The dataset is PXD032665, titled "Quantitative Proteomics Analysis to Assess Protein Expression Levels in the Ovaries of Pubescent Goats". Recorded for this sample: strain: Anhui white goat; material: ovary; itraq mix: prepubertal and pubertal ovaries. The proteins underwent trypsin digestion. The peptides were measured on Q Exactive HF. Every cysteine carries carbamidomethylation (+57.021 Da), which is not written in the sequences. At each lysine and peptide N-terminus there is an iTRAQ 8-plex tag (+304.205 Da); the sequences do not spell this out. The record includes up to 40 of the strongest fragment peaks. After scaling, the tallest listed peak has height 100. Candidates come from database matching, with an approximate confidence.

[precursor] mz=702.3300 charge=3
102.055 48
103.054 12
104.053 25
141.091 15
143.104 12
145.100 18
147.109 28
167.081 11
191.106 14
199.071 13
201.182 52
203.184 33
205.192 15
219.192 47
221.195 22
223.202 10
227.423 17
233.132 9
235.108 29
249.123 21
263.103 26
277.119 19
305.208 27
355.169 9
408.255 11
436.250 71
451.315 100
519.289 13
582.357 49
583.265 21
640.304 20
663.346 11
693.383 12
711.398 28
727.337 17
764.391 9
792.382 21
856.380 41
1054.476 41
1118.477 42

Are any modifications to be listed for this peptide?
Yes: oxidation on M2.

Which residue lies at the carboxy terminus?
Lysine [K].

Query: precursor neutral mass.
2103.968 Da, which is the difference m/z − 1.00728 multiplied by 3.

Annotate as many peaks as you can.
451.315  y1
582.357  y2
711.398  y3
436.250  b1
640.304  b3
727.337  b4
856.380  b5
1118.477  b7
693.383  y3-H2O
519.289  b2-CH4SO
792.382  b5-CH4SO
1054.476  b7-CH4SO
408.255  a1
102.055  immonium E
104.053  immonium M
305.208  tag ion

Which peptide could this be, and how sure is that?
MM(ox)GSEFDFEEMK
Reliability: strong
Next best: none

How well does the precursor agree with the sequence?
Taking 702.3332 as the calculated m/z, the error equals -4.5 ppm.